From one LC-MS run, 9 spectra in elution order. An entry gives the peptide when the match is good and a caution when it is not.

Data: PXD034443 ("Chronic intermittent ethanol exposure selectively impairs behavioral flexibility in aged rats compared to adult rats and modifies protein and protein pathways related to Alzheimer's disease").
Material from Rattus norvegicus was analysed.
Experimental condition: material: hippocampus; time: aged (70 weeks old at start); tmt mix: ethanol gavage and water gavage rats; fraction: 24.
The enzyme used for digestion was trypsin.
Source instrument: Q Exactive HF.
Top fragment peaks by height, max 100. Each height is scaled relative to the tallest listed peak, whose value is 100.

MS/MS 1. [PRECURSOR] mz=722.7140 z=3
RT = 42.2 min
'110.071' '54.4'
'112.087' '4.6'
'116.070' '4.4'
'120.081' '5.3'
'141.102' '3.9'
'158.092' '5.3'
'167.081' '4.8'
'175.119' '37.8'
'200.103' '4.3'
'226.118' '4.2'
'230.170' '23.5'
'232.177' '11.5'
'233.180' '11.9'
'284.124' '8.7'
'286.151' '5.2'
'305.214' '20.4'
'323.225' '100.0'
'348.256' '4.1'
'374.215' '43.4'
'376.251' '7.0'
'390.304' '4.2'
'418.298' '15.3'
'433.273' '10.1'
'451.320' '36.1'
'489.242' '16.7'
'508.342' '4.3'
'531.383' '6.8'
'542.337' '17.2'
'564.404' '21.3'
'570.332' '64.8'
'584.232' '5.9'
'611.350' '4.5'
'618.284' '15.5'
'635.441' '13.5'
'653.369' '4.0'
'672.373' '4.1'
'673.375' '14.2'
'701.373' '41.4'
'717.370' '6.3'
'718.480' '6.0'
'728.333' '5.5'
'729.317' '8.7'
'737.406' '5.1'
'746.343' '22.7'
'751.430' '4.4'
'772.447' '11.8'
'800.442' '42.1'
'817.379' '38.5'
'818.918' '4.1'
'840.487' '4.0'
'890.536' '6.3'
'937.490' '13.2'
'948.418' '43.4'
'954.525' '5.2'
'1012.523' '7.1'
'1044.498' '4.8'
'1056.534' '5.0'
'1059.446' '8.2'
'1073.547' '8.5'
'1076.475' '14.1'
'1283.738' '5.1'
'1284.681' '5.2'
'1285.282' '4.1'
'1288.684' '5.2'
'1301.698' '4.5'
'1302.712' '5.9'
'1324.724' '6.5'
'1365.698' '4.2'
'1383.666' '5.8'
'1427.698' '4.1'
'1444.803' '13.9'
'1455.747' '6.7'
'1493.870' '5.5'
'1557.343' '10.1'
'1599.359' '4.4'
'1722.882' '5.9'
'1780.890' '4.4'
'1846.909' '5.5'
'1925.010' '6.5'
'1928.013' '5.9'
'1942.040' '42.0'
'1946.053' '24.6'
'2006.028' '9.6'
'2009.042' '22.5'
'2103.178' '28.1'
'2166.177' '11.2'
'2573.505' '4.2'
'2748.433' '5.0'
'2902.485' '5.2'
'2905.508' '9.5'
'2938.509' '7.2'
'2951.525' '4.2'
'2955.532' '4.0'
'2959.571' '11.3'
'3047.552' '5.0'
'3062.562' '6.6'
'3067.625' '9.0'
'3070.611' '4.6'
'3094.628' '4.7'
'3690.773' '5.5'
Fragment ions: 451.320 [y1 +K(+304.21)], 564.404 [y2 +L], 635.441 [y3 +A], 954.525 [y6 +GDM(+15.99)], 1365.698 [y10], 376.251 [b1 +(+304.21)-A], 433.273 [b2 +G], 570.332 [b3 +H], 701.373 [b4 +M], 800.442 [b5 +V], 1383.666 [b11], 718.480 [y4-CH4SO], 937.490 [y6-NH3], 1301.698 [y10-CH4SO], 348.256 [a1], 542.337 [a3], 673.375 [a4], 772.447 [a5], 284.124 [PAD internal], 584.232 [PADQGD internal], 110.071 [imm(H)], 305.214 [intact tag], 1302.712 [y10-CH4SO isotope]
Suggested sequence: (+304.21)-AGHMVPADQGDM(+15.99)ALK(+304.21) as its M+1 isotope
Estimated probability: 99%

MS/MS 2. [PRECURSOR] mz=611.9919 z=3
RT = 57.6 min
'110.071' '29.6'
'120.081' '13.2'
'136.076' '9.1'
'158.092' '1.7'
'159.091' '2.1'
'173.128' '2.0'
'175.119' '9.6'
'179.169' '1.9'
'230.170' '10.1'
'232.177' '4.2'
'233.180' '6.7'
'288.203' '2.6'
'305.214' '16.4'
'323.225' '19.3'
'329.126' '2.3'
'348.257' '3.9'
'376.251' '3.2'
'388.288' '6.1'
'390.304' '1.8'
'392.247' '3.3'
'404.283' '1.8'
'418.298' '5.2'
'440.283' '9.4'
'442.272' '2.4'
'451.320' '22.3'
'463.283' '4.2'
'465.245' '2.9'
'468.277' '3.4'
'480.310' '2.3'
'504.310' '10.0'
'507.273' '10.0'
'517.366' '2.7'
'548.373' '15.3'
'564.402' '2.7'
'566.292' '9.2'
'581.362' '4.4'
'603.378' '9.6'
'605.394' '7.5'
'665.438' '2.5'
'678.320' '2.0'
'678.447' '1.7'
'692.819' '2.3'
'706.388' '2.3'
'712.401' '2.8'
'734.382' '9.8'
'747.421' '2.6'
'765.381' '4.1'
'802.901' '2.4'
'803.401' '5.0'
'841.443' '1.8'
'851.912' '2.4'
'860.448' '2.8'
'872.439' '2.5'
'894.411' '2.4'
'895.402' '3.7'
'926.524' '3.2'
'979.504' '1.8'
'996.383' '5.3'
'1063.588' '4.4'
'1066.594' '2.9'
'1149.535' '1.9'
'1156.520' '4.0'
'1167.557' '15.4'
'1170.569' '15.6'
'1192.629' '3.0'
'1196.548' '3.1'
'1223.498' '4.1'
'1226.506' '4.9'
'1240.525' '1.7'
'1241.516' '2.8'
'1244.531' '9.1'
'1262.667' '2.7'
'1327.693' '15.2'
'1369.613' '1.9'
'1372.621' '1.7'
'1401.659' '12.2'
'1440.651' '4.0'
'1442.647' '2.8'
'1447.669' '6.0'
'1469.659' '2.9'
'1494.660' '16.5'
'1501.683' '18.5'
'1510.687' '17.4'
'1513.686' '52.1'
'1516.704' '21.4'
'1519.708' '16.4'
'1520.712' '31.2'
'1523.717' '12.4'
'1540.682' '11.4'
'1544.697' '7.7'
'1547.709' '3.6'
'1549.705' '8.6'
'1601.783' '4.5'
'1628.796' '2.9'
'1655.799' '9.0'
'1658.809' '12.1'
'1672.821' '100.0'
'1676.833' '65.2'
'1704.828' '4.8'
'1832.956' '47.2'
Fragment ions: -
Suggested sequence: no peptide assigned

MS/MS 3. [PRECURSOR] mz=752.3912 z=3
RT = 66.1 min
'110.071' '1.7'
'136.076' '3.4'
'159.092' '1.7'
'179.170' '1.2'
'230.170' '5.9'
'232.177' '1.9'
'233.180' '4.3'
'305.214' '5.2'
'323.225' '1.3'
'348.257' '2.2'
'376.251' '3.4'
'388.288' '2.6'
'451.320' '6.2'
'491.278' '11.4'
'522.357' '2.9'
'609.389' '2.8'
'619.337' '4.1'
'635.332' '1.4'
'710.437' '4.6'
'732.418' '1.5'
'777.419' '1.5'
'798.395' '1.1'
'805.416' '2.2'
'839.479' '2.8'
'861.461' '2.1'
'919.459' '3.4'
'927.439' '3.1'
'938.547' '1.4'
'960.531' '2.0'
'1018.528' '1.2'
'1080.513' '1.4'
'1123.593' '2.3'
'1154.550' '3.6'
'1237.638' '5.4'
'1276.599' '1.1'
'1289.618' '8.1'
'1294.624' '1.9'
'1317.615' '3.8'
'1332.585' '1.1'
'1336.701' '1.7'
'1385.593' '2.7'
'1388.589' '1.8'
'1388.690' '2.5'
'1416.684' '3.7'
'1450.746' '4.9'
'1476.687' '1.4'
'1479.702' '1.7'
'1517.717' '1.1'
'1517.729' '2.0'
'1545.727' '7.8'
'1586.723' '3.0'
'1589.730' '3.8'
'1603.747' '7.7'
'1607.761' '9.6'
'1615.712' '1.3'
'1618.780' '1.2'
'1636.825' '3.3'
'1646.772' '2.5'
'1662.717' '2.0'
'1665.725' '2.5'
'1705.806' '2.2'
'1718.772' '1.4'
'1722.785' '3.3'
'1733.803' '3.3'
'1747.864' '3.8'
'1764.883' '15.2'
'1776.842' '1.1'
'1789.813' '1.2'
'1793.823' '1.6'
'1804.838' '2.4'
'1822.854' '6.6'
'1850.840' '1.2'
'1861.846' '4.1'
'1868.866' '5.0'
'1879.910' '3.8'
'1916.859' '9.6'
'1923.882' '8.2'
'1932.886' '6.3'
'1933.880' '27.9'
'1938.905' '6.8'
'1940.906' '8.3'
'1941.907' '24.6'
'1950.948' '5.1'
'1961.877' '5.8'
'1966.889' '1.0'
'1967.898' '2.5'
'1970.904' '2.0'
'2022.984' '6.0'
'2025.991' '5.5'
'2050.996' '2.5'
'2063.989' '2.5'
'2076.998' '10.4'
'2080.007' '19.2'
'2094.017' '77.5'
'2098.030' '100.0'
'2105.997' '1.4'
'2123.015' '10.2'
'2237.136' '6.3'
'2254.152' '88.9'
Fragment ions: -
Suggested sequence: not identified

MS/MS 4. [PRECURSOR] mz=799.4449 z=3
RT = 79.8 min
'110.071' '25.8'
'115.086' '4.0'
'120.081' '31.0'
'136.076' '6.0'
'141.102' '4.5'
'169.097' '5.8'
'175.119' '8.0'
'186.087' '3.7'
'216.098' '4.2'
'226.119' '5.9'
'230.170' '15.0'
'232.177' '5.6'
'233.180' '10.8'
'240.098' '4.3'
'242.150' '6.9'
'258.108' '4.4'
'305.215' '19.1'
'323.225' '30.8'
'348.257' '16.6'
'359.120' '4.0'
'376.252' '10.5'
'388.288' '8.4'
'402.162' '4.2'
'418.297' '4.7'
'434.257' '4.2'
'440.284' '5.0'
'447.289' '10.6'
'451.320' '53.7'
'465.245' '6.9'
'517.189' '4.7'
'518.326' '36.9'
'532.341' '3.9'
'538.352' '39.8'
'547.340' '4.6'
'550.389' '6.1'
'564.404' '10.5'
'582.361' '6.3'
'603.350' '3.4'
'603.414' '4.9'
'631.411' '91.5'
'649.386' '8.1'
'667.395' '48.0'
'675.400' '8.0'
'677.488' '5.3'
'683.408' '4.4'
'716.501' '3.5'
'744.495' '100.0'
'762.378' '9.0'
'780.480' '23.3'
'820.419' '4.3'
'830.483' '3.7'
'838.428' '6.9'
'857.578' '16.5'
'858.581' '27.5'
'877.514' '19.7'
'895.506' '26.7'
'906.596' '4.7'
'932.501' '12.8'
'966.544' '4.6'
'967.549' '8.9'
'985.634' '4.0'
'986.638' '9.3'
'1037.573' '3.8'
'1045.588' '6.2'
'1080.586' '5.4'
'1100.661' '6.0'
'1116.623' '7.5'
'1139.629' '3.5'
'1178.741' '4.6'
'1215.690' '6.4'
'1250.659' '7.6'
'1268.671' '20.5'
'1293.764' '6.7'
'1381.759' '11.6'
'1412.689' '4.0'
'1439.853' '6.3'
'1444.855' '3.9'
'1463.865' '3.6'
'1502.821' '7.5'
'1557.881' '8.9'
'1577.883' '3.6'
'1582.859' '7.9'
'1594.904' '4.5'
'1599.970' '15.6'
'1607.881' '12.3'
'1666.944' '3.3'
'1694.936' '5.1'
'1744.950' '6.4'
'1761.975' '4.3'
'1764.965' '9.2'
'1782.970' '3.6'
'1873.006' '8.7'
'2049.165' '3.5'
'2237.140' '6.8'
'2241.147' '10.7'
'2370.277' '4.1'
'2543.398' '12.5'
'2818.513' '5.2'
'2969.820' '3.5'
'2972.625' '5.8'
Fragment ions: 451.320 [y1 +K(+304.21)], 538.352 [y2 +S], 667.395 [y3 +E], 780.480 [y4 +I], 895.506 [y5 +D], 966.544 [y6 +A], 1080.586 [y7 +N], 376.252 [b1 +(+304.21)-A], 447.289 [b2 +A], 518.326 [b3 +A], 631.411 [b4 +L], 744.495 [b5 +L], 857.578 [b6 +L], 985.634 [b7 +Q], 1100.661 [b8 +N(+0.98)], 1215.690 [b9 +D], 649.386 [y3-H2O], 348.257 [a1], 603.414 [a4], 716.501 [a5], 186.087 [NA internal], 216.098 [TN internal], 242.150 [LQ internal], 359.120 [QN(+0.98)D internal], 402.162 [DTNA internal], 305.215 [intact tag]
Suggested sequence: (+304.21)-AAALLLQN(+0.98)DTNADIESK(+304.21)
Estimated probability: 99%

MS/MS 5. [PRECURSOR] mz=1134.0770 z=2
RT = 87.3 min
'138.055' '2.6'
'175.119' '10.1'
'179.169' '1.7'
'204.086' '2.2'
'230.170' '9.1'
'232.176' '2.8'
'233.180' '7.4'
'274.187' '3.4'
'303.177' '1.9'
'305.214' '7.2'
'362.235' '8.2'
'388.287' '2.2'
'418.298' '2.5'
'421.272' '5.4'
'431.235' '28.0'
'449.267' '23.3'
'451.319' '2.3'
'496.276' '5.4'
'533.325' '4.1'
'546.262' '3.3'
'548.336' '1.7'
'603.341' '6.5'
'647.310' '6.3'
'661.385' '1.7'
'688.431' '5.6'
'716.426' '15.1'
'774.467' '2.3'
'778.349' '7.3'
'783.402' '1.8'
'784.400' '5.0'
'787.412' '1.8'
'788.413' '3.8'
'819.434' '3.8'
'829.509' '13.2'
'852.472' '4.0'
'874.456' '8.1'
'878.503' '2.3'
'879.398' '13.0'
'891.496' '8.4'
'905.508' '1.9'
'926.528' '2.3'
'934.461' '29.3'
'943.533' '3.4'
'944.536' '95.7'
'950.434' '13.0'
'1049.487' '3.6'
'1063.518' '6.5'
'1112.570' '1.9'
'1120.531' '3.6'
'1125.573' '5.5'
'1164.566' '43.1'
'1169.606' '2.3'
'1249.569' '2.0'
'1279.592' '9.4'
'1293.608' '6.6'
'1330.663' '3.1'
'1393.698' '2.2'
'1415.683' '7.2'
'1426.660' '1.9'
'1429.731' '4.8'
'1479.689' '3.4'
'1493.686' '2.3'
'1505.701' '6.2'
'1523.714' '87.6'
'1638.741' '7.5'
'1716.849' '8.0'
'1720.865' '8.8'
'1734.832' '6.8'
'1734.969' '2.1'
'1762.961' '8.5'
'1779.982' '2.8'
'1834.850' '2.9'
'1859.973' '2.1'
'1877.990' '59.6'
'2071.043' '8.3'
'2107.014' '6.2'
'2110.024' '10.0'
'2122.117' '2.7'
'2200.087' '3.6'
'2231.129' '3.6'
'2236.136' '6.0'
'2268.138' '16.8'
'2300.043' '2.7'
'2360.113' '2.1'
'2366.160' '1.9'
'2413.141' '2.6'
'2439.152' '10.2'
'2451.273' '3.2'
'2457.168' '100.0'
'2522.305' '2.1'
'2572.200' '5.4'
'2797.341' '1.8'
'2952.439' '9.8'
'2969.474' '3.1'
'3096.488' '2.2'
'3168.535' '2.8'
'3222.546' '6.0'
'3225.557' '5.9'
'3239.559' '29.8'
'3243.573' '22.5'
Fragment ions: 451.319 [y1 +K(+304.21)], 852.472 [y5], 1120.531 [y7 +MD(+21.98)], 1249.569 [y8 +E], 1493.686 [y10 +MI], 1734.832 [y12 +QL], 418.298 [b1 +(+304.21)-I], 533.325 [b2 +D], 661.385 [b3 +Q], 774.467 [b4 +L], 905.508 [b5 +M], 1415.683 [b9], 548.336 [y2-NH3], 1125.573 [precursor-NH3²⁺], 305.214 [intact tag]
Suggested sequence: (+304.21)-IDQLMIEMDGTENK(+304.21) and a sodium ion in place of a proton (+21.982 Da), position not fixed by the fragments
Estimated probability: 40%

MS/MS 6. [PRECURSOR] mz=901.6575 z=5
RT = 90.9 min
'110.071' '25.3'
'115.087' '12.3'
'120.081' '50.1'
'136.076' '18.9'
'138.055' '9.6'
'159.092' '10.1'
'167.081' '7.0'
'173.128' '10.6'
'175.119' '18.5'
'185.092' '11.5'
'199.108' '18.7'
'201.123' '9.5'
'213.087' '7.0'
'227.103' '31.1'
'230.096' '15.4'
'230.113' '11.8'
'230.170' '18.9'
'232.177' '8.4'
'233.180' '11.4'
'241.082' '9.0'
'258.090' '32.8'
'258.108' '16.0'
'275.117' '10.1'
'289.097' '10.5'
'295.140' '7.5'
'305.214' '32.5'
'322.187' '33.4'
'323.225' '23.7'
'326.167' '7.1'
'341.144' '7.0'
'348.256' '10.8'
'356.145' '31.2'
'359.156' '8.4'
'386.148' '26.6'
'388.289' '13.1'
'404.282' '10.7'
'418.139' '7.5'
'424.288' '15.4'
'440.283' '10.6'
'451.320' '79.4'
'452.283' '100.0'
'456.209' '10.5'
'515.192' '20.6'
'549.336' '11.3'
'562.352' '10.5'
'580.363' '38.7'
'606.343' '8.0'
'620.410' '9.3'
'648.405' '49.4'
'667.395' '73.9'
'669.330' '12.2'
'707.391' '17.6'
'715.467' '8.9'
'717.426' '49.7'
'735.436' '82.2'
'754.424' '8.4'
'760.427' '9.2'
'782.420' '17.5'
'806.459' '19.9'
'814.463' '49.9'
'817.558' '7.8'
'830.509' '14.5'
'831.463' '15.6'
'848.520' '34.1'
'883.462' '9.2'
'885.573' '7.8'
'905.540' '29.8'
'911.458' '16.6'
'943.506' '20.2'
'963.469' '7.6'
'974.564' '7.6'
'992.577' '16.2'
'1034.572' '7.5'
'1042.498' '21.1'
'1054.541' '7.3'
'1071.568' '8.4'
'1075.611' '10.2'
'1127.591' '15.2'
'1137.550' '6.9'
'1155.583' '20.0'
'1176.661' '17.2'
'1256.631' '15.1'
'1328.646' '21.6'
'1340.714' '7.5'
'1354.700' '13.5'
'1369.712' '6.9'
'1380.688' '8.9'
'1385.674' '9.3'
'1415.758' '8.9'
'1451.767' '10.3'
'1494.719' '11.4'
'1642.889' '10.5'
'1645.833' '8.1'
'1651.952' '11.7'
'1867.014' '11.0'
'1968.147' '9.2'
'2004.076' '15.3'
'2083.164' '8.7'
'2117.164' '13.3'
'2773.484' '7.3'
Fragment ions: 451.320 [y1 +K(+304.21)], 580.363 [y2 +E], 667.395 [y3 +S], 814.463 [y4 +F], 943.506 [y5 +E], 1071.568 [y6 +Q], 1328.646 [y8 +PC(+57.02)], 963.469 [y13²⁺], 1137.550 [y26³⁺], 452.283 [b1 +(+304.21)-F], 549.336 [b2 +P], 648.405 [b3 +V], 735.436 [b4 +S], 848.520 [b5 +I], 905.540 [b6 +G], 992.577 [b7 +S], 1451.767 [b11], 562.352 [y2-H2O], 1054.541 [y6-NH3], 717.426 [b4-H2O], 830.509 [b5-H2O], 974.564 [b7-H2O], 1075.611 [b8-H2O], 1176.661 [b9-H2O], 424.288 [a1], 620.410 [a3], 173.128 [SI-CO internal], 199.108 [PT internal], 201.123 [SI internal], 227.103 [PE internal], 230.096 [PC(+57.02)-CO internal], 230.113 [TQ internal], 258.090 [PC(+57.02) internal], 258.108 [QE internal], 289.097 [C(+57.02)Q internal], 341.144 [TQE-H2O internal], 356.145 [PEE internal], 359.156 [TQE internal], 386.148 [PC(+57.02)Q internal], 418.139 [C(+57.02)QE internal], 456.209 [PTQE internal], 515.192 [EPC(+57.02)Q internal], 120.081 [imm(F)], 305.214 [intact tag]
Suggested sequence: (+304.21)-FPVSIGSTTQETLMEIGRPTQEIPEEPC(+57.02)QEFSEK(+304.21) as its M+1 isotope
Estimated probability: 95%

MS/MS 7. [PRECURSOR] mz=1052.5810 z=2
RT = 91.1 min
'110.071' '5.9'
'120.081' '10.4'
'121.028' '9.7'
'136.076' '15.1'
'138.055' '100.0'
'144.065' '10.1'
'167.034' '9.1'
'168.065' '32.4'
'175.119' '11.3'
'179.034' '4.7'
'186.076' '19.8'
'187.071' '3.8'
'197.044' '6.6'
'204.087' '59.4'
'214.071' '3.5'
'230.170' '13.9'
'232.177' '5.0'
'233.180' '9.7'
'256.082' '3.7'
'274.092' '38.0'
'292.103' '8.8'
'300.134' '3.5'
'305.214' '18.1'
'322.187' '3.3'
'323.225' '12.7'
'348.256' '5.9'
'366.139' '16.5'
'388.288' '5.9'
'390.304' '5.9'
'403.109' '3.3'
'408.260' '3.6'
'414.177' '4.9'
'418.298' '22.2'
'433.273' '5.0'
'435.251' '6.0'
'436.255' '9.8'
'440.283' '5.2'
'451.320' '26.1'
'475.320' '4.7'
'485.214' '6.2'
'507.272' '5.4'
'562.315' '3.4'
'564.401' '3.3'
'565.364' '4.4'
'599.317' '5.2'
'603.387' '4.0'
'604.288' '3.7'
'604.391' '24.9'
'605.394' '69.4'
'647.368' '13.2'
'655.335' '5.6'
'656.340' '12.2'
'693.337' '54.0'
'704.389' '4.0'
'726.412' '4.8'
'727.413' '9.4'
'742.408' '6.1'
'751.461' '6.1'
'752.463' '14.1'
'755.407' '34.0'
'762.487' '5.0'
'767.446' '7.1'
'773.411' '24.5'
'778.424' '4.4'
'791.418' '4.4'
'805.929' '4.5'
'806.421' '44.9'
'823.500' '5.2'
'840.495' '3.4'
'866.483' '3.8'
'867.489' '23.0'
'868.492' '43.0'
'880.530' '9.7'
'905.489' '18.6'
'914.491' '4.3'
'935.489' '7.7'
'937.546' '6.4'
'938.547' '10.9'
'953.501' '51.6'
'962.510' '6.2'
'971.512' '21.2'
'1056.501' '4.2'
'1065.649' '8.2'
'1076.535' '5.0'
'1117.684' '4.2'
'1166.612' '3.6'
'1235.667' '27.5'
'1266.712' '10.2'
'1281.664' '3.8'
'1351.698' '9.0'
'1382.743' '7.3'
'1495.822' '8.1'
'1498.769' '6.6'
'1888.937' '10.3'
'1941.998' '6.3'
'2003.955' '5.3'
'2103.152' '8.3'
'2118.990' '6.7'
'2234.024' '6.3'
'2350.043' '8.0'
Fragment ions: 451.320 [y1 +K(+304.21)], 605.394 [y3 +PG], 752.463 [y4 +F], 823.500 [y5 +A], 937.546 [y6 +N], 436.255 [b1 +(+304.21)-M], 599.317 [b2 +Y], 656.340 [b3 +G], 755.407 [b4 +V], 868.492 [b5 +L], 1281.664 [b8 +PW(+15.99)N], 408.260 [a1], 727.413 [a4], 840.495 [a5], 120.081 [imm(F)], 136.076 [imm(Y)], 305.214 [intact tag]
Suggested sequence: (+304.21)-MYGVLPW(+15.99)NAFPGK(+304.21)
Estimated probability: 45%
Other candidates: (+304.21)-MYGVLP(+15.99)WNAFPGK(+304.21) (prob. 30%)
The site of the modification is ambiguous.

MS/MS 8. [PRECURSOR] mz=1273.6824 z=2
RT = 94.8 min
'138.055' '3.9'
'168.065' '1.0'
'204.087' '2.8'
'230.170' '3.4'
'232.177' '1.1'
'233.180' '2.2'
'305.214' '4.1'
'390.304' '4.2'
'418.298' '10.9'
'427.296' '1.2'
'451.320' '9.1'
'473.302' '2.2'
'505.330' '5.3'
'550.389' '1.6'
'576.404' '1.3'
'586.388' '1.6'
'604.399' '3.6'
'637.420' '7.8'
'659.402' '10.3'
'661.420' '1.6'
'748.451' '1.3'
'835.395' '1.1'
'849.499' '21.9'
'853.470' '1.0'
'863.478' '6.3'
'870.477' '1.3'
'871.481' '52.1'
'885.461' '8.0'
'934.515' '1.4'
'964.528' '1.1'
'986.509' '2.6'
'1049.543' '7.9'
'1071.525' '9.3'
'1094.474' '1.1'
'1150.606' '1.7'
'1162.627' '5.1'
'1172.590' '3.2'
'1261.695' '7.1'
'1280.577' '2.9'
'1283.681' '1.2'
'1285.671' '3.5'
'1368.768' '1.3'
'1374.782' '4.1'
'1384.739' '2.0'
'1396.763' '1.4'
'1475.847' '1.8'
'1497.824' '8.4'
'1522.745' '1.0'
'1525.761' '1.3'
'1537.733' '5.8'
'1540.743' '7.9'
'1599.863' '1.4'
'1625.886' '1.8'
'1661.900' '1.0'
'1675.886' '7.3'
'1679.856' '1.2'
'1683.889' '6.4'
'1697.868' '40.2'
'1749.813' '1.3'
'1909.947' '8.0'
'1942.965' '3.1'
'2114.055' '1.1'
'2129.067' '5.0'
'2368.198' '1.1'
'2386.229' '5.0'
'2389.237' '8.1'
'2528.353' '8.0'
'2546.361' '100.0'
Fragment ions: 451.320 [y1 +K(+304.21)], 550.389 [y2 +V], 637.420 [y3 +S], 849.499 [y5 +PD], 986.509 [y6 +D(+21.98)], 1172.590 [y7 +W], 1285.671 [y8 +I], 1384.739 [y9 +V], 1497.824 [y10 +L], 1683.889 [y12 +AD], 1942.965 [y15 +GSD], 2129.067 [y17 +SV], 418.298 [b1 +(+304.21)-I], 505.330 [b2 +S], 604.399 [b3 +V], 661.420 [b4 +G], 748.451 [b5 +S], 863.478 [b6 +D], 934.515 [b7 +A], 1049.543 [b8 +D], 1162.627 [b9 +L], 1261.695 [b10 +V], 1374.782 [b11 +I], 1697.868 [b13 +WD(+21.98)], 1909.947 [b15 +PD], 586.388 [b3-H2O], 1679.856 [b13-H2O], 390.304 [a1], 576.404 [a3], 2546.361 [precursor], 305.214 [intact tag]
Suggested sequence: (+304.21)-ISVGSDADLVIWDPDSVK(+304.21) with a sodium ion in place of a proton (+21.982 Da); the site is not settled
Estimated probability: 90%

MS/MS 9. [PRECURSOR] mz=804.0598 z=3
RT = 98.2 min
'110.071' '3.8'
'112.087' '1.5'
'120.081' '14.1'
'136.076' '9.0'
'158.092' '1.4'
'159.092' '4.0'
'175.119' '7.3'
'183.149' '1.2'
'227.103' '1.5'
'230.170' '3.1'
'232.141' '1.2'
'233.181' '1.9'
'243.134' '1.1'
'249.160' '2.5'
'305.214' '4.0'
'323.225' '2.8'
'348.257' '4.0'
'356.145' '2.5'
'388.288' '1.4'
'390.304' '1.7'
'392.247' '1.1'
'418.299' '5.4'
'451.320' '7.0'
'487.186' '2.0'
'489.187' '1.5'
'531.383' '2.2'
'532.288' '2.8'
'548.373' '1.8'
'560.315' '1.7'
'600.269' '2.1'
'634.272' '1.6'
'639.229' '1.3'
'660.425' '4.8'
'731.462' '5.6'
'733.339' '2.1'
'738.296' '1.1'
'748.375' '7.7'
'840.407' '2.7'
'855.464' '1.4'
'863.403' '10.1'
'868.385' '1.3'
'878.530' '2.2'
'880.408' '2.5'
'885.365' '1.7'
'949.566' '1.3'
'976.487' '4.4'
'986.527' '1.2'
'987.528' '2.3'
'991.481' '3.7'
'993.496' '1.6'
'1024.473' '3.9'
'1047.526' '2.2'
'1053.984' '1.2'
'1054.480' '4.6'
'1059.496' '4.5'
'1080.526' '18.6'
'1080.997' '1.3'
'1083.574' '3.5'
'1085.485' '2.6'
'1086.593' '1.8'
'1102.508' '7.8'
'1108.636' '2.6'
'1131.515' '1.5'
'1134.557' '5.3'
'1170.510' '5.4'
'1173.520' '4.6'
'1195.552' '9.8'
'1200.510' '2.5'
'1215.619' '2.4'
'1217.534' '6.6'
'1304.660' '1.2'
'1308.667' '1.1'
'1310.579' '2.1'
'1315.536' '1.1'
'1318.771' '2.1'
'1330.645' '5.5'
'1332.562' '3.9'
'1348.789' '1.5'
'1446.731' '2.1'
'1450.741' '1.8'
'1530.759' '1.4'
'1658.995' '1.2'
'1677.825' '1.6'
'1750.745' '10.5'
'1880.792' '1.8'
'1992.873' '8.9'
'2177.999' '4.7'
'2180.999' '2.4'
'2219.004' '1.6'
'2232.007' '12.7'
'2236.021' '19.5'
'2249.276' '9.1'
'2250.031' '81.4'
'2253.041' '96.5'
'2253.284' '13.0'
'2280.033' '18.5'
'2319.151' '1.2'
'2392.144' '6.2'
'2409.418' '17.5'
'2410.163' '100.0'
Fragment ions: 175.119 [y1 +R], 232.141 [y2 +G], 634.272 [y5 +QNC(+57.02)], 733.339 [y6 +V], 880.408 [y7 +F], 993.496 [y8 +L], 1080.526 [y9 +S], 1195.552 [y10 +D], 1332.562 [y11 +D(+21.98)], 1750.745 [y15], 1992.873 [y17 +LE], 418.299 [b1 +(+304.21)-I], 531.383 [b2 +L], 660.425 [b3 +E], 731.462 [b4 +A], 878.530 [b5 +F], 949.566 [b6 +A], 1215.619 [b8 +ED(+21.98)], 1330.645 [b9 +D], 1530.759 [b11 +SL], 1677.825 [b12 +F], 158.092 [y1-NH3], 489.187 [y4-NH3], 1315.536 [y11-NH3], 390.304 [a1], 2410.163 [precursor], 112.087 [imm(R-NH3)], 120.081 [imm(F)], 305.214 [intact tag]
Suggested sequence: (+304.21)-ILEAFAEDDSLFVQNC(+57.02)GR plus a sodium ion in place of a proton (+21.982 Da), site not determined
Estimated probability: 90%